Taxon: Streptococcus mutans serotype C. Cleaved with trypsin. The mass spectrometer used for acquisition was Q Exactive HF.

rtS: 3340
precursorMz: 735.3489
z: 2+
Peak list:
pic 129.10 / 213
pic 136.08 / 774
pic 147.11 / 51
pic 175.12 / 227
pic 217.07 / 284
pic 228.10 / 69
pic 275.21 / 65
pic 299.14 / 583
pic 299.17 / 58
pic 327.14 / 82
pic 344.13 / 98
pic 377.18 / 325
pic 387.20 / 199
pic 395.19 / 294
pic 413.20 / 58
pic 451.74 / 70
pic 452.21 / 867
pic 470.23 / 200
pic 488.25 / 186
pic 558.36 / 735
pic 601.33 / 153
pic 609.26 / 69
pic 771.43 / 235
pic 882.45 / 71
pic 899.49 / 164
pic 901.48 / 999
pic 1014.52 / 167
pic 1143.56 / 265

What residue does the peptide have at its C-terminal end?
Arginine, R.

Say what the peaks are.
* 175.12 = y1 +R
* 387.20 = y3 +PD
* 488.25 = y4 +T
* 601.33 = y5 +L
* 771.43 = y7 +GL
* 899.49 = y8 +Q
* 1014.52 = y9 +D
* 1143.56 = y10 +E
* 327.14 = b2 +YY
* 882.45 = y8-17
* 299.14 = a2
* 299.17 = QGL internal
* 136.08 = immonium Y

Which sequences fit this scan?
1. YYEDQGLLTPDR | very high, 99%

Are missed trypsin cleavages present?
Missed sites: 0.